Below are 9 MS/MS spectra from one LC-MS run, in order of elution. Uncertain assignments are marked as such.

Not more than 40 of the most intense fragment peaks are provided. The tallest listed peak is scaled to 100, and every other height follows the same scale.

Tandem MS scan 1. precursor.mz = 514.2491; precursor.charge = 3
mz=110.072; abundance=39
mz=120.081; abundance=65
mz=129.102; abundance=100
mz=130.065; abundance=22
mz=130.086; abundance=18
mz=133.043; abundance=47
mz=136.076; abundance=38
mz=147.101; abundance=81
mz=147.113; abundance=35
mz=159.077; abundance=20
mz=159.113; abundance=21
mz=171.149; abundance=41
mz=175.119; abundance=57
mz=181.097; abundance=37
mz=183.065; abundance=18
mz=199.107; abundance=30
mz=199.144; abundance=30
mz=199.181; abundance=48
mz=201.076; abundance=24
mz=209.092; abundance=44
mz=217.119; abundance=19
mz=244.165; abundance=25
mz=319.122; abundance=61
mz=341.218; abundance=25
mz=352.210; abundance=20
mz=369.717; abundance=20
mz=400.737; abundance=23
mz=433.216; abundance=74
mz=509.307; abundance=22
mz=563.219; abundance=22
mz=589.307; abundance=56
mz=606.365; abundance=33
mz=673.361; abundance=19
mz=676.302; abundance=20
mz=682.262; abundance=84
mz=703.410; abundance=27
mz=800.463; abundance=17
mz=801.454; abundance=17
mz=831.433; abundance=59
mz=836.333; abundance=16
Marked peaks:
ion	m/z
y1	175.119
y5	433.216
y7	589.307
b6-NH3	563.219
b7-NH3	676.302
b8-NH3	836.333
imm H	110.072
imm C(cam)	133.043
Top candidate: QEGGHALC[Carbamidomethyl]VGVGGSGR, probability 60%

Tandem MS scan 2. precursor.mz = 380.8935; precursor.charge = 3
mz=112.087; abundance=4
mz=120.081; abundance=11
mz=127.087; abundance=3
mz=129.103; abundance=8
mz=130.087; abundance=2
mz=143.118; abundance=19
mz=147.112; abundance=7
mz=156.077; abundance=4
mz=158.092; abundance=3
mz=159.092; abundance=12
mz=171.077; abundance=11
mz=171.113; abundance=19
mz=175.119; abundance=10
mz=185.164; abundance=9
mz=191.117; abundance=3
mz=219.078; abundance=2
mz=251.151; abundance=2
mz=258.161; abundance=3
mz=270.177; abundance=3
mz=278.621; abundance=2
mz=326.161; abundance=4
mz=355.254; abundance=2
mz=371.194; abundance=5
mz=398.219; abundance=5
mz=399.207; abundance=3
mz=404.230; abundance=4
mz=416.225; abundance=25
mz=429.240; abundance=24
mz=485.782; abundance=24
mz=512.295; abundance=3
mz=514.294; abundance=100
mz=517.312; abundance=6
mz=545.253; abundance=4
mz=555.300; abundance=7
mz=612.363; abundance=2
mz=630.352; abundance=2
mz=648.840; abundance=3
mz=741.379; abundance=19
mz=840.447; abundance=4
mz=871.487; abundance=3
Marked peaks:
ion	m/z
y1	175.119
y4	416.225
y7++	429.240
y8++	485.782
y9++	514.294
b2	171.113
y1-NH3	158.092
y4-H2O	398.219
y5-NH3	555.300
y6-NH3	741.379
y6-NH3++	371.194
y7-NH3	840.447
a2	143.118
imm R-NH3	112.087
imm W	159.092
Top candidate: LGLVWRPSGR, probability 95%
Bonds covered: 5 of 9; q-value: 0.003; Species: Chlamydomonas reinhardtii

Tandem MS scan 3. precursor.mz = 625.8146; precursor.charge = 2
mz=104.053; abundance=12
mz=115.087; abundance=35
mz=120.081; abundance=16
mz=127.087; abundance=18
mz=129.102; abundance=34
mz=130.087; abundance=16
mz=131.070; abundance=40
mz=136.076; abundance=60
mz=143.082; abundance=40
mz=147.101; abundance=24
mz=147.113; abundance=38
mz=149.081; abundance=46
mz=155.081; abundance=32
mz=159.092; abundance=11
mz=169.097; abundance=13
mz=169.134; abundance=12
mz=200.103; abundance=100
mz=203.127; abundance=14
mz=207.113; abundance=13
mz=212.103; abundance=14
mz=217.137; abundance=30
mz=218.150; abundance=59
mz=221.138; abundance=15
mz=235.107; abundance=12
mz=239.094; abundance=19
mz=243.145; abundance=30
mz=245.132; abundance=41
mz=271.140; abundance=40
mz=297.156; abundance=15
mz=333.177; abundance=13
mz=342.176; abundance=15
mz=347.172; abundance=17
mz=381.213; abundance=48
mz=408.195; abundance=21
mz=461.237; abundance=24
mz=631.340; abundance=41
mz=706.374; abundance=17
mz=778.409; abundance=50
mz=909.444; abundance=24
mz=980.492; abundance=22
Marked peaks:
ion	m/z
y9	909.444
y10	980.492
b3	200.103
b4	271.140
b5	342.176
a4	243.145
Top candidate: GAAAANGAPNSPPR, probability 25%

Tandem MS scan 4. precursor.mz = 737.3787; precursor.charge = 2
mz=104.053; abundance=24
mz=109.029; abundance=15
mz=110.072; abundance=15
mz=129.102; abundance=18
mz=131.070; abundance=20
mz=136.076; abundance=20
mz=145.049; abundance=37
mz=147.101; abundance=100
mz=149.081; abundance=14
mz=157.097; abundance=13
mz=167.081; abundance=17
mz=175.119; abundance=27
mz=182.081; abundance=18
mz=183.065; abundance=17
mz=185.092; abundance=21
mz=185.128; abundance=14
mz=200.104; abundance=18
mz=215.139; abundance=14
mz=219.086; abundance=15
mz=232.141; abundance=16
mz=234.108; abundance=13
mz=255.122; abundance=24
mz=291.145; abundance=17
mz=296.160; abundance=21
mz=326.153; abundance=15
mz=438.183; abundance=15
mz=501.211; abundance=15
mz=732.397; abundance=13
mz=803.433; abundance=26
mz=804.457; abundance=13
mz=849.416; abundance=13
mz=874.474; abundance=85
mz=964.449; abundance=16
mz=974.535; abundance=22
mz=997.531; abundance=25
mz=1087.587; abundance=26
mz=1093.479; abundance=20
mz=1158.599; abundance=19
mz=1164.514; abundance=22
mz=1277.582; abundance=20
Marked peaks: no assignments
Top candidate: unassigned

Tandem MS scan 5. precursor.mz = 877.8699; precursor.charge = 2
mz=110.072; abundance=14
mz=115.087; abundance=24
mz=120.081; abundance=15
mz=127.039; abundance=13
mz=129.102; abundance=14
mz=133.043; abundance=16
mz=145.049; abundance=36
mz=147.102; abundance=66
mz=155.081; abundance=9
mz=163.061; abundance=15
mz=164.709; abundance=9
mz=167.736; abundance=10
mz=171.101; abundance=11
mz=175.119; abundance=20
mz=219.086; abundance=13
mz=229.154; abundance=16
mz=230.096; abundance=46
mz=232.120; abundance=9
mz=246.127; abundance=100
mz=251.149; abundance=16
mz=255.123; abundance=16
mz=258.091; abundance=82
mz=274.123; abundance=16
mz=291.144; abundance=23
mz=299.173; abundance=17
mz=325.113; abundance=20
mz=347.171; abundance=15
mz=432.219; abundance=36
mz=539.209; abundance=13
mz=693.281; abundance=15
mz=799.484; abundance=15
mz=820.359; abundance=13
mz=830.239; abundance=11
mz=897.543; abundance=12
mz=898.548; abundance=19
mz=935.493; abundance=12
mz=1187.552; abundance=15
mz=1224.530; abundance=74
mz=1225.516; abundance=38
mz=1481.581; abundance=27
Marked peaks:
ion	m/z
y1	175.119
y4	432.219
y7	820.359
y11	1224.530
b2	274.123
a1	133.043
a2	246.127
Top candidate: C[Carbamidomethyl]IPC[Carbamidomethyl]PSGYWSDEGAR, probability 75%

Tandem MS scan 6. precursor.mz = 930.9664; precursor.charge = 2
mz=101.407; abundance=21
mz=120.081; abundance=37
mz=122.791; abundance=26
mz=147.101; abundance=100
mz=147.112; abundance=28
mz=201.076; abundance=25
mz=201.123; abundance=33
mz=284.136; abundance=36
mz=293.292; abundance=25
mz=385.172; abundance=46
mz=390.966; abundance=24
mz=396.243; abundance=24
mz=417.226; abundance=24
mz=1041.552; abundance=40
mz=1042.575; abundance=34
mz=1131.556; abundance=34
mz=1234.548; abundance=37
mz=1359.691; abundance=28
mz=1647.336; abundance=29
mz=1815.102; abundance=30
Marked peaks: no assignments
Top candidate: none found

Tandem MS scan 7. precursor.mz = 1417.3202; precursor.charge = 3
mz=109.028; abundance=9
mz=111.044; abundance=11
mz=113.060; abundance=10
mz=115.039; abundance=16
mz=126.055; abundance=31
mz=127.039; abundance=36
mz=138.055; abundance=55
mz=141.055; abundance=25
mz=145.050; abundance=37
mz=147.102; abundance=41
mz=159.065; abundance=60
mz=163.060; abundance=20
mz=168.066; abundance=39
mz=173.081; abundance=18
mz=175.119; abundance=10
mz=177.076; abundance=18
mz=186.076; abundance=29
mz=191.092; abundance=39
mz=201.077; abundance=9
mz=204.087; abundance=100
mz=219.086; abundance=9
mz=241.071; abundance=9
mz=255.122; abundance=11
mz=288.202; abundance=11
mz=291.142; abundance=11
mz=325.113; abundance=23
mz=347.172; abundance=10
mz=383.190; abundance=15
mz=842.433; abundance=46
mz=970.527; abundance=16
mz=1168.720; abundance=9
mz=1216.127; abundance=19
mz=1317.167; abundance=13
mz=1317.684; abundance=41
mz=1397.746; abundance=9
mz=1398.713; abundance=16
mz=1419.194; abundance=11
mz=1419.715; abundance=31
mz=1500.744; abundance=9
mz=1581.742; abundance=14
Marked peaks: no assignments
Top candidate: none found

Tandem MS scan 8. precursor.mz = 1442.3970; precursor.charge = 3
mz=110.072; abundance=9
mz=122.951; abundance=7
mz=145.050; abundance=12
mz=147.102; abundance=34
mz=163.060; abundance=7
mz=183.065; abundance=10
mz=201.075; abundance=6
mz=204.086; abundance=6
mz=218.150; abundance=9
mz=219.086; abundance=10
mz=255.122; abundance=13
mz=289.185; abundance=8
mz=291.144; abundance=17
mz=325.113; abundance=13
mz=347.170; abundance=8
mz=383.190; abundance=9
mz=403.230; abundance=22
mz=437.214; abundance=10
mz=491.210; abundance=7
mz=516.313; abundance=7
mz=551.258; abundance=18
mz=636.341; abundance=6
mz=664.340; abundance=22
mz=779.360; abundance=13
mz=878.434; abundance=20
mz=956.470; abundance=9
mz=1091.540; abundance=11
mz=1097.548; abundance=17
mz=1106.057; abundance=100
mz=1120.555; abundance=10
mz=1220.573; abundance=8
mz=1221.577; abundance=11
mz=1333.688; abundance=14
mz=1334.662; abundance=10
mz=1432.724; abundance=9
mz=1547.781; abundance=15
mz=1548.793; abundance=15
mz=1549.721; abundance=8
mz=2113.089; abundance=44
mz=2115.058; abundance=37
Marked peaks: no assignments
Top candidate: unidentified

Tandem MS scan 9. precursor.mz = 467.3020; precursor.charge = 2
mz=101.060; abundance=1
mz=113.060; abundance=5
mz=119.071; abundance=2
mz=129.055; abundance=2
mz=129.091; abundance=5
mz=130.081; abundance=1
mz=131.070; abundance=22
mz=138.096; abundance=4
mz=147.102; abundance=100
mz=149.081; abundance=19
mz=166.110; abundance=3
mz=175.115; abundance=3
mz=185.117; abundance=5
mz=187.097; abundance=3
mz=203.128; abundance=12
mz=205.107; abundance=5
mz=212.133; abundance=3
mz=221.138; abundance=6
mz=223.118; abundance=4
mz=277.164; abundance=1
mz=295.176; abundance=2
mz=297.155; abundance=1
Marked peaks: no assignments
Top candidate: unassigned

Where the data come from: The analysed material came from Chlamydomonas reinhardtii. Cilia isolated by pH shock deciliation and sucrose gradient; RIPA lysis, acetone precipitation, reduction/alkylation, trypsin digestion in SDC; nano-LC C18 (EASY-nLC1200) on Q Exactive HF-X, DDA top 20 HCD; label-free quantification. Experimental condition: strain: 21gr (CC-1690, mt+); genotype: wild type; material: cilia. The digesting enzyme was trypsin. The technique used to fragment the peptides was HCD.